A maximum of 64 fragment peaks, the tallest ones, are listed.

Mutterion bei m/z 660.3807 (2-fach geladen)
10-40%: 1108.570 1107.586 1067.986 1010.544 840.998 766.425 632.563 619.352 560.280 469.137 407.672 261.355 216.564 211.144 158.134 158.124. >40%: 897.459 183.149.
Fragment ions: y5 619.35 | y6 +F 766.43 | y7 +M 897.46 | y8 +I 1010.54 | y9 +P 1107.59 | internal LP-CO 183.15 | internal LP 211.14
Candidate peptides:
1. VLPIMFPALYR | 99%
Mods: none
Chemical formula: C65H102N14O13S
Monoisotopic mass: 1318.7472 Da
Error: -0.2 ppm
Bond coverage: 5 of 10
Observed mass: 1318.747 Da
Order not shown by the fragments: V1-L2, P7-R11

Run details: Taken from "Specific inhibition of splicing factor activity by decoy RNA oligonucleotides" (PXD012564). Sampled organism(s): Homo sapiens. Conditions of this sample: strain: HEK293; material: nuclear extract; extract: biotinylated RNA oligonucleotide pull-down. The proteins had been digested by trypsin. MS/MS acquired on Q Exactive. These are deconvoluted peaks, so an ion of higher charge, the precursor included, can appear at its 1+ m/z.